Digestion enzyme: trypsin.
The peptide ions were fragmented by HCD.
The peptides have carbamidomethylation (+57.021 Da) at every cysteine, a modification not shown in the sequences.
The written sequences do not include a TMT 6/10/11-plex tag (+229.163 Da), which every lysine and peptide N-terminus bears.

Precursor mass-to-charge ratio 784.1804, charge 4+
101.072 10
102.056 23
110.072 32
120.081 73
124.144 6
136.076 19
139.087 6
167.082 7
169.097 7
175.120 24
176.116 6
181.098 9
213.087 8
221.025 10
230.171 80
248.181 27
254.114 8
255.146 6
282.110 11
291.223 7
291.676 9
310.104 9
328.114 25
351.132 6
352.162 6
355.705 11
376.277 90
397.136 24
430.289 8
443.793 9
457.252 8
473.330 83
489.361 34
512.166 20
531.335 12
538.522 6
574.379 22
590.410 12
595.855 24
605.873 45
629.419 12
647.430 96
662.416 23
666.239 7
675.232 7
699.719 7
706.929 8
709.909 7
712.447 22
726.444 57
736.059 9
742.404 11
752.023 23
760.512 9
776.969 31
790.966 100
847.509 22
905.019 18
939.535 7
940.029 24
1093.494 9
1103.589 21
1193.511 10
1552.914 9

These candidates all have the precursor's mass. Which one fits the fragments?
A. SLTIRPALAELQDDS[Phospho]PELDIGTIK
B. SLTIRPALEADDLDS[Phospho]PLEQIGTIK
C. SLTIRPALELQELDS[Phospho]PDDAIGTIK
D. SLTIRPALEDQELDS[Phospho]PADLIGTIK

Answer: C

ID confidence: very strong
Assigned peaks:
| m/z | ion |
|---|---|
| 376.277 | y1 |
| 489.361 | y2 |
| 590.410 | y3 |
| 647.430 | y4 |
| 760.512 | y5 |
| 430.289 | b2 |
| 531.335 | b3 |
| 605.873 | b9++ |
| 662.416 | b10++ |
| 726.444 | b11++ |
| 790.966 | b12++ |
| 847.509 | b13++ |
| 905.019 | b14++ |
| 629.419 | y4-H2O |
| 939.535 | b15-H3PO4++ |
| 328.114 | int(PDD) |
| 101.072 | immonium Q |
| 102.056 | immonium E |
| 230.171 | cleaved tag |